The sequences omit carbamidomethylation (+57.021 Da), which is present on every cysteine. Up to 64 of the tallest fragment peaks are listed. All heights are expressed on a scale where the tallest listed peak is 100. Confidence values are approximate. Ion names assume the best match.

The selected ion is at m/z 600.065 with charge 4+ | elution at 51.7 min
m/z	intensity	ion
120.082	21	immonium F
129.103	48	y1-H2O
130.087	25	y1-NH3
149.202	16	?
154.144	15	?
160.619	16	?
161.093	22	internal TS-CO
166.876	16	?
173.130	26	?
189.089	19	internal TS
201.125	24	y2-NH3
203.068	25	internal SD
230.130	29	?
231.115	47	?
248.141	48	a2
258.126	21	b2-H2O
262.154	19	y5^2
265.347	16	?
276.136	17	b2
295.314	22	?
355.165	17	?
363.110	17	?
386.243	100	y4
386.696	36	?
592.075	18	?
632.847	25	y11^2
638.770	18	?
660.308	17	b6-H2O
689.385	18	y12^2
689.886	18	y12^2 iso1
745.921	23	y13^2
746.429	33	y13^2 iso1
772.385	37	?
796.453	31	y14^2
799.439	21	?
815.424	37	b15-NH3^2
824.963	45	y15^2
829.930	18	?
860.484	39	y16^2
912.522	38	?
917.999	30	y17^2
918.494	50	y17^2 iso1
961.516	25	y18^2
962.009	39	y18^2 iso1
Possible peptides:
#1 QFVTSDAGTIIRELDVEHPAAK | 0.99
Mods: none
Molecular formula: C105H169N29O35
Monoisotopic mass: 2396.2336 Da
Matched intensity: 66%
Bonds covered: 11 of 21
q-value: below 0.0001
Protein match: T-complex protein 1 subunit theta (LOC113498305, A0A7E5W0E1)
Species: Trichoplusia ni

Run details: Sample source (organism): Trichoplusia ni. Conditions of this sample: strain: High Five cells; material: purified recombinant human UBR4/KCMF1/CALM1 complex with copurified insect proteins; extract: HisTrap affinity and size-exclusion purification. Proteolysis: trypsin. Acquired on Orbitrap Exploris 480 with HCD.